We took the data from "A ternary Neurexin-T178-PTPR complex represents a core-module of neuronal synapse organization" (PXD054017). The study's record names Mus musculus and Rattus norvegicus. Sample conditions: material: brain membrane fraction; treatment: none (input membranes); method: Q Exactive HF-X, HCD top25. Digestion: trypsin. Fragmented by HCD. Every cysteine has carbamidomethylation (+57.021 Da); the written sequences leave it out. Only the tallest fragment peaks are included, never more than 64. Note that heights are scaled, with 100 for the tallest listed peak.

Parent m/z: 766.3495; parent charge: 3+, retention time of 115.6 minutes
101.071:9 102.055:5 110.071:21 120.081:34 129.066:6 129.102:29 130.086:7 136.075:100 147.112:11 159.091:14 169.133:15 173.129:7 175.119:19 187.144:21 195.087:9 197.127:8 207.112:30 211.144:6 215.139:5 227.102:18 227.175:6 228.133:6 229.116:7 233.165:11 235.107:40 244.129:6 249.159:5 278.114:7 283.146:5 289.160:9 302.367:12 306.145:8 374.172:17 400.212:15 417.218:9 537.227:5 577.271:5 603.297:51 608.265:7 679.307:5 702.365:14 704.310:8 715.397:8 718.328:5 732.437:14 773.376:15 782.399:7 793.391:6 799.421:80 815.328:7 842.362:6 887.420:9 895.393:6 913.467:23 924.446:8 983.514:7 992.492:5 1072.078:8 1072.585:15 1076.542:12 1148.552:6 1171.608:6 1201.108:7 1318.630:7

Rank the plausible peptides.
AYAPEFYYDTYNPVWQNR
Match probability: 99%

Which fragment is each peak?
* 136.075 = immonium Y
* 799.421 = y6+
* 603.297 = y4+
* 235.107 = b2+
* 120.081 = immonium F
* 207.112 = a2+
* 913.467 = y7+
* 175.119 = y1+
* 227.102 = internal-PE
* 374.172 = internal-PEF
* 400.212 = y6++
* 169.133 = internal-PV-CO
* 702.365 = y5+
* 159.091 = immonium W
* 1076.542 = y8+
* 417.218 = y3+
* 101.071 = immonium Q
* 289.160 = y2+
* 306.145 = b3+
* 197.127 = internal-PV
* 278.114 = internal-YN
* 782.399 = y6-NH3+
* 815.328 = internal-PEFYYD
* 842.362 = b7+
* 679.307 = b6+
* 537.227 = internal-PEFY
* 102.055 = immonium E

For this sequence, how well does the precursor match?
Calculated m/z 766.3481 implies an error of +1.8 ppm.

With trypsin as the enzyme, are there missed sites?
None.